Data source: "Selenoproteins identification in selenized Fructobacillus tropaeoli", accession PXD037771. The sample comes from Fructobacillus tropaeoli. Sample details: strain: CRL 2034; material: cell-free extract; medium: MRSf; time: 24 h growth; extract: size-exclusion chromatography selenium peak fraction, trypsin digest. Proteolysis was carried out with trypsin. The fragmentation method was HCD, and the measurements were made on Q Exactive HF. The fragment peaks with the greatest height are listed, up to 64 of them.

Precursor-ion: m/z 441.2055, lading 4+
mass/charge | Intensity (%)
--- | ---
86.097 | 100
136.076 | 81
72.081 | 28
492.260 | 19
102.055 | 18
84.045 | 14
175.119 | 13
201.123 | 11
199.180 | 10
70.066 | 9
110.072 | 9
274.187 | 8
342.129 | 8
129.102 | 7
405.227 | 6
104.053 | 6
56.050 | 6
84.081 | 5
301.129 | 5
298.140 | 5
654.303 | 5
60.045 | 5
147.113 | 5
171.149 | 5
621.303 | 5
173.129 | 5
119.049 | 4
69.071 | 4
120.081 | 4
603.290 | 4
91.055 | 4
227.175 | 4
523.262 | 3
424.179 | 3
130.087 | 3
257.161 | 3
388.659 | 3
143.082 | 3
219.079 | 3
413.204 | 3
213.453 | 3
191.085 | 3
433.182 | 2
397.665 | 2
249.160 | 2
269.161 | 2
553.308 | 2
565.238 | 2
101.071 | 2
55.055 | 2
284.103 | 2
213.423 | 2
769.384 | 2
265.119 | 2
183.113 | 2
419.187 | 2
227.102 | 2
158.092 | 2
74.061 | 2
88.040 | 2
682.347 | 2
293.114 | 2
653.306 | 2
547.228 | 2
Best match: YHPHGDSAIYESMVR, very strong
Elemental formula: C77H112N22O24S
Monoisotopic mass: 1760.7941 Da
Mass error: -0.7 ppm
Intensity explained: 72%
Bonds covered: 8 of 14
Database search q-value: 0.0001
Protein: DNA gyrase subunit A (gyrA, A0A3F3H0R1)
Protein positions: 78-92
Species: Fructobacillus tropaeoli
Order not fixed by the main ion series: Y1-H2, P3-S7, I9-Y10
Peak assignments:
60.05  imm. S
70.07  imm. P
72.08  imm. V
84.05  imm. E-H2O
86.10  imm. L/I
88.04  imm. D
102.06  imm. E
104.05  imm. M
110.07  imm. H
136.08  imm. Y
158.09  y1-NH3
175.12  y1
191.09  internal SM-CO
219.08  internal SM
257.16  y2-NH3
265.12  internal YE-CO
274.19  y2
293.11  internal YE
301.13  b2
388.66  b7-H2O++
397.67  b7++
405.23  y3
424.18  b8-H2O++
433.18  b8++
492.26  y4
565.24  internal PHGDSA
603.29  y5-H2O
621.30  y5